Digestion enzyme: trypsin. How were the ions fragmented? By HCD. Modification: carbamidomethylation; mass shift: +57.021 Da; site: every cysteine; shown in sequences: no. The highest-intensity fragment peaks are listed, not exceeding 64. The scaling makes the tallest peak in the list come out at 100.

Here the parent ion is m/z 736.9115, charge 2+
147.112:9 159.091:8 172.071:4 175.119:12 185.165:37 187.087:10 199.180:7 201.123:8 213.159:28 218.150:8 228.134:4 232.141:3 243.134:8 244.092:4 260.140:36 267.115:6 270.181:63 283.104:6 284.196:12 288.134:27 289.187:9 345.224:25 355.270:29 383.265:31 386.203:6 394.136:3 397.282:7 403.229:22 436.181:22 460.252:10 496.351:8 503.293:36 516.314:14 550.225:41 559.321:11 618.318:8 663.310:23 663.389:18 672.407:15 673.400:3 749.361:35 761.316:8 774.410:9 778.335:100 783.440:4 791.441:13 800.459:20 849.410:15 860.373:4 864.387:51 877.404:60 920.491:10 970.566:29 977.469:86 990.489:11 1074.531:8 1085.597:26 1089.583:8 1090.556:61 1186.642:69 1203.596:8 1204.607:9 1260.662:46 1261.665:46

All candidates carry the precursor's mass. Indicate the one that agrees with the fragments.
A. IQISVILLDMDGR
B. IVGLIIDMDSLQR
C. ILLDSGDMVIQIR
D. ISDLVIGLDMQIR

Candidate B, IVGLIIDMDSLQR. Tally of matched b and y ions: 2 for A, 12 for B, 1 for C and 2 for D.

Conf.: 99%
Assignments: y1 = 175.119, a2 = 185.165, b2 = 213.159, b3 = 270.181, internal GLI = 284.196, a4 = 355.270, b4 = 383.265, internal GLII = 397.282, b5 = 496.351, y4 = 503.293, y5 = 618.318, y6 = 749.361, y7 = 864.387, y8 = 977.469, y9 = 1090.556, y11 = 1260.662, y11 isotope = 1261.665